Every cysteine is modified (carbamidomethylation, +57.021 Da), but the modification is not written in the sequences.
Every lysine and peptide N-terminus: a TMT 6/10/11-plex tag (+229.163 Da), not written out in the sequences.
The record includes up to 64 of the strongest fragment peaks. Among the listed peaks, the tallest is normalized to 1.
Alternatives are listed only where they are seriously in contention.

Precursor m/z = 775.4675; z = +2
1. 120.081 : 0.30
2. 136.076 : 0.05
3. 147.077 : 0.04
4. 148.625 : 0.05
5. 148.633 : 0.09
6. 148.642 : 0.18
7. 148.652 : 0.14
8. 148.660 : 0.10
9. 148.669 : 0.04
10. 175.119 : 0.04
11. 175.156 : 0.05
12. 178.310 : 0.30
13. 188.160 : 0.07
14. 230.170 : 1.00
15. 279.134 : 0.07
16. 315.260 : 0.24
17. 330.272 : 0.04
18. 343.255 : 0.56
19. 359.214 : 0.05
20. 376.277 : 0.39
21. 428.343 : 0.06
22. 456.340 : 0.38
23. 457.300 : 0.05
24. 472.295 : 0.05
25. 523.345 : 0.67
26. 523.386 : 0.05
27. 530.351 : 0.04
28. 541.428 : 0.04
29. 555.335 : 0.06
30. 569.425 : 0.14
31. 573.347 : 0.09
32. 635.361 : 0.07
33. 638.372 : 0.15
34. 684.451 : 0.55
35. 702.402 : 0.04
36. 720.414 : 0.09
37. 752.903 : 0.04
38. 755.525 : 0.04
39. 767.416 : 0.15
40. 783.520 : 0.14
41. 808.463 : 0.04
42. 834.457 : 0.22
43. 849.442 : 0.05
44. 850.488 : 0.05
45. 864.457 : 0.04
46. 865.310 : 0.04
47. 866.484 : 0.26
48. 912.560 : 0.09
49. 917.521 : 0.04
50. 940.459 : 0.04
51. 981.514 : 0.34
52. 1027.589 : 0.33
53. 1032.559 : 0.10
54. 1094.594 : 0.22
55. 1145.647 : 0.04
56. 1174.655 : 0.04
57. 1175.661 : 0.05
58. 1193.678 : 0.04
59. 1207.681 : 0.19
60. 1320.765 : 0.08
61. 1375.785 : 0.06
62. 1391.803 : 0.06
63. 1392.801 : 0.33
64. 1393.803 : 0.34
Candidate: LILDVEDFK
Certainty: near certain
Mods: only the fixed ones; Bonds covered: 8 of 8; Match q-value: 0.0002; Measured neutral mass: 1548.920 Da
Annotated peaks:
1. 120.081 : 0.30 "immonium F"
2. 136.076 : 0.05 "?"
3. 147.077 : 0.04 "?"
4. 148.625 : 0.05 "?"
5. 148.633 : 0.09 "?"
6. 148.642 : 0.18 "?"
7. 148.652 : 0.14 "?"
8. 148.660 : 0.10 "?"
9. 148.669 : 0.04 "?"
10. 175.119 : 0.04 "?"
11. 175.156 : 0.05 "?"
12. 178.310 : 0.30 "?"
13. 188.160 : 0.07 "?"
14. 230.170 : 1.00 "intact tag"
15. 279.134 : 0.07 "?"
16. 315.260 : 0.24 "a1"
17. 330.272 : 0.04 "?"
18. 343.255 : 0.56 "b1"
19. 359.214 : 0.05 "?"
20. 376.277 : 0.39 "y1"
21. 428.343 : 0.06 "a2"
22. 456.340 : 0.38 "b2"
23. 457.300 : 0.05 "?"
24. 472.295 : 0.05 "?"
25. 523.345 : 0.67 "y2"
26. 523.386 : 0.05 "?"
27. 530.351 : 0.04 "?"
28. 541.428 : 0.04 "a3"
29. 555.335 : 0.06 "?"
30. 569.425 : 0.14 "b3"
31. 573.347 : 0.09 "?"
32. 635.361 : 0.07 "?"
33. 638.372 : 0.15 "y3"
34. 684.451 : 0.55 "b4"
35. 702.402 : 0.04 "?"
36. 720.414 : 0.09 "?"
37. 752.903 : 0.04 "?"
38. 755.525 : 0.04 "a5"
39. 767.416 : 0.15 "y4"
40. 783.520 : 0.14 "b5"
41. 808.463 : 0.04 "?"
42. 834.457 : 0.22 "?"
43. 849.442 : 0.05 "?"
44. 850.488 : 0.05 "?"
45. 864.457 : 0.04 "?"
46. 865.310 : 0.04 "?"
47. 866.484 : 0.26 "y5"
48. 912.560 : 0.09 "b6"
49. 917.521 : 0.04 "?"
50. 940.459 : 0.04 "?"
51. 981.514 : 0.34 "y6"
52. 1027.589 : 0.33 "b7"
53. 1032.559 : 0.10 "?"
54. 1094.594 : 0.22 "y7"
55. 1145.647 : 0.04 "?"
56. 1174.655 : 0.04 "b8"
57. 1175.661 : 0.05 "b8 iso1"
58. 1193.678 : 0.04 "?"
59. 1207.681 : 0.19 "y8"
60. 1320.765 : 0.08 "?"
61. 1375.785 : 0.06 "?"
62. 1391.803 : 0.06 "?"
63. 1392.801 : 0.33 "?"
64. 1393.803 : 0.34 "?"

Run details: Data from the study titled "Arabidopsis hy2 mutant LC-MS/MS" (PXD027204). Sampled organism(s): Arabidopsis thaliana. Recorded for this sample: strain: Col-4; material: seedlings; genotype: wild type; medium: half-strength Murashige and Skoog, 1% sucrose, agar; fraction: 5. The proteins were cleaved with trypsin. The fragmentation method was HCD, and the measurements were made on Orbitrap Fusion Lumos.